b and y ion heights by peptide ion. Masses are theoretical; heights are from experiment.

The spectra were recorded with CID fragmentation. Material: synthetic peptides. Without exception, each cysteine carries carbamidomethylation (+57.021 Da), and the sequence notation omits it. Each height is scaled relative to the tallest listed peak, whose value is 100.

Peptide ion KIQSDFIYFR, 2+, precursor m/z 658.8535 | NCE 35
242.186 7 b2
286.656 3 b5++
322.187 9 y2
360.190 2 b6++
370.245 9 b3
373.205 2 y5++
457.277 6 b4
474.235 3 y7++
485.251 25 y3
498.263 3 b8++
538.264 13 y8++
572.304 33 b5
594.806 20 y9++
598.335 17 y4
719.372 9 b6
745.403 77 y5
832.456 10 b7
860.430 29 y6
947.462 80 y7
995.520 7 b8
1075.521 100 y8
1142.588 13 b9
1188.605 49 y9

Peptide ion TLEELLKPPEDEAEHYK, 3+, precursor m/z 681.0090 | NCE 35
215.139 5 b2
224.121 1 y3++
288.642 1 y4++
310.176 1 y2
324.161 1 y5++
344.182 3 b3
388.682 1 y6++
414.247 1 b7++
446.196 2 y7++
447.235 1 y3
473.224 5 b4
511.300 1 b9++
559.243 2 y9++
575.821 2 b10++
576.278 2 y4
586.308 7 b5
607.770 40 y10++
633.335 2 b11++
647.315 5 y5
671.817 37 y11++
699.392 8 b6
728.359 37 y12++
733.375 1 b13++
776.357 3 y6
784.901 25 y13++
827.487 3 b7
849.423 38 y14++
866.425 3 b15++
891.384 1 y7
913.944 100 y15++
947.957 2 b16++
1020.427 1 y8
1021.593 1 b9
1117.480 1 y9
1150.635 1 b10
1214.532 8 y10
1265.662 1 b11
1342.627 1 y11
1394.705 1 b12

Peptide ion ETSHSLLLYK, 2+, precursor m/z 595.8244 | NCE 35
231.098 5 b2
310.176 52 y2
318.130 5 b3
325.218 1 y5++
328.156 3 b6++
384.698 1 b7++
423.260 32 y3
437.263 86 y7++
441.240 4 b8++
455.188 18 b4
480.779 100 y8++
531.303 49 y9++
536.344 32 y4
542.221 36 b5
649.428 52 y5
655.305 12 b6
736.460 100 y6
768.389 22 b7
873.519 28 y7
881.473 45 b8
960.551 36 y8
1044.536 43 b9
1061.599 1 y9

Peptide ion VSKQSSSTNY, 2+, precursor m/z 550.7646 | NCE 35
182.081 68 y1
187.108 4 b2
296.124 6 y2
309.166 3 b6++
315.203 9 b3
352.682 12 b7++
397.172 10 y3
403.206 31 b8++
457.714 8 y8++
460.228 100 b9++
484.204 7 y4
501.230 10 y9++
530.293 7 b5
571.236 3 y5
617.325 5 b6
658.268 5 y6
704.357 15 b7
786.326 8 y7
805.405 14 b8
914.421 1 y8
919.448 93 b9
1001.453 1 y9

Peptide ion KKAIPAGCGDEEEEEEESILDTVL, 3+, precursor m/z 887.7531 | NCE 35
257.197 1 b2
305.208 1 b6++
328.234 2 b3
332.218 2 y3
441.318 6 b4
442.245 3 b9++
447.245 2 y4
538.371 3 b5
560.329 5 y5
564.279 1 b11++
609.408 2 b6
628.801 3 b12++
666.430 6 b7
693.322 7 b13++
760.445 3 y7
822.365 86 b15++
826.460 5 b8
951.407 5 b17++
994.923 8 b18++
998.509 1 b10
1018.530 1 y9
1051.465 41 b19++
1108.007 28 b20++
1127.551 1 b11
1147.573 1 y10
1165.521 26 b21++
1216.044 100 b22++
1256.594 2 b12
1265.579 27 b23++
1276.615 1 y11
1385.637 3 b13
1405.658 1 y12
1514.679 2 b14
1835.792 1 y16

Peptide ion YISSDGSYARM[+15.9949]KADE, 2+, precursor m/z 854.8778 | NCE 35
263.087 1 y2
277.155 8 b2
334.124 1 y3
364.187 5 b3
418.700 1 y7++
451.219 2 b4
462.219 4 y4
500.232 1 y8++
550.754 4 b10++
566.246 16 b5
572.259 12 y10++
609.255 5 y5
623.267 3 b6
624.272 1 b11++
629.772 2 y11++
673.288 9 y12++
688.319 11 b12++
710.299 7 b7
716.804 48 y13++
723.838 36 b13++
765.356 10 y6
773.346 9 y14++
781.351 100 b14++
836.393 35 y7
873.362 1 b8
944.400 2 b9
999.456 10 y8
1086.488 5 y9
1100.501 15 b10
1143.510 47 y10
1247.536 4 b11
1258.537 5 y11
1345.569 6 y12
1375.631 2 b12
1432.601 16 y13
1446.668 1 b13
1545.685 1 y14
1561.695 1 b14

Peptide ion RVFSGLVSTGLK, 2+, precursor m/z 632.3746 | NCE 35
256.177 4 b2
260.197 10 y2
317.218 24 y3
359.229 6 y7++
380.229 14 b7++
403.245 5 b3
418.266 34 y4
423.745 9 b8++
431.256 1 y9++
474.269 1 b9++
490.277 4 b4
502.780 1 b10++
504.790 7 y10++
505.298 64 y5
547.299 14 b5
554.324 1 y11++
559.322 3 b11++
604.366 42 y6
660.383 52 b6
717.451 4 y7
759.451 91 b7
774.472 7 y8
846.483 42 b8
861.504 9 y9
947.531 26 b9
1004.552 90 b10
1008.572 12 y10
1107.641 14 y11
1117.636 100 b11

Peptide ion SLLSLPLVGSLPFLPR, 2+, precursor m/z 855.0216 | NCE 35
272.172 7 y2
314.207 1 b3
385.256 3 y3
401.239 1 b4
514.324 8 b5
532.324 1 y4
598.364 5 y11++
611.376 2 b6
629.377 68 y5
654.906 4 y12++
698.422 2 y13++
724.460 4 b7
742.461 9 y6
811.506 1 y15++
823.529 14 b8
829.493 13 y7
880.550 5 b9
886.515 40 y8
967.582 4 b10
985.583 7 y9
1080.666 9 b11
1098.667 3 y10
1177.719 2 b12
1195.720 100 y11
1308.804 3 y12
1324.787 4 b13
1395.836 2 y13
1437.872 9 b14
1534.924 1 b15

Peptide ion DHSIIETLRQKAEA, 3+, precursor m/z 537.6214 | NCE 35
219.098 2 y2
227.108 2 b4++
253.093 28 b2
290.135 2 y3
340.125 4 b3
348.172 1 b6++
408.240 3 y7++
418.230 2 y4
453.209 5 b4
455.237 5 b8++
458.764 16 y8++
523.285 11 y9++
533.288 1 b9++
546.288 2 y5
566.293 3 b5
579.828 16 y10++
597.317 5 b10++
636.370 36 y11++
661.365 7 b11++
679.886 100 y12++
695.336 3 b6
696.883 7 b12++
702.389 6 y6
748.415 2 y13++
761.405 7 b13++
796.384 1 b7
815.473 2 y7
909.468 2 b8
916.521 1 y8
1045.564 1 y9
1158.648 1 y10
1193.627 1 b10

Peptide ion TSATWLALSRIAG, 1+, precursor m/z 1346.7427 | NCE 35
416.262 2 y4
503.294 8 y5
547.251 1 b5
616.378 6 y6
660.335 2 b6
687.415 10 y7
731.372 7 b7
800.499 15 y8
844.456 14 b8
931.488 5 b9
986.578 17 y9
1087.589 100 b10
1087.626 100 y10
1158.663 39 y11
1200.674 19 b11
1245.695 20 y12
1271.711 45 b12

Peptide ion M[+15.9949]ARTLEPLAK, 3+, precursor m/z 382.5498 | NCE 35
147.113 7 y1
166.121 1 y3++
188.094 1 b3++
214.647 45 y4++
218.150 8 y2
219.080 10 b2
238.618 3 b4++
279.168 5 y5++
295.160 16 b5++
331.234 7 y3
359.681 100 b6++
375.181 2 b3
386.234 1 y7++
408.208 7 b7++
428.287 98 y4
464.285 99 y8++
464.750 99 b8++
476.229 6 b4
499.803 32 y9++
500.268 32 b9++
557.329 14 y5
589.313 12 b5
670.413 1 y6
718.355 11 b6
771.461 1 y7
928.492 1 b8

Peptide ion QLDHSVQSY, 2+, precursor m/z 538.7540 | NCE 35
182.081 35 y1
242.150 2 b2
269.113 100 y2
291.138 1 b5++
357.177 4 b3
397.172 21 y3
404.701 22 b7++
418.183 1 y7++
448.217 97 b8++
474.725 1 y8++
494.236 3 b4
496.240 1 y4
581.268 2 b5
583.272 1 y5
680.336 21 b6
720.331 2 y6
808.395 88 b7
835.358 5 y7
895.427 18 b8
948.442 1 y8

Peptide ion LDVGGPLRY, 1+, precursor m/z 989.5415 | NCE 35
328.187 1 b3
338.182 1 y2
385.208 1 b4
442.230 1 b5
451.266 1 y3
539.282 1 b6
548.319 1 y4
605.341 1 y5
652.366 1 b7
662.362 1 y6
761.430 100 y7
808.468 4 b8
876.457 1 y8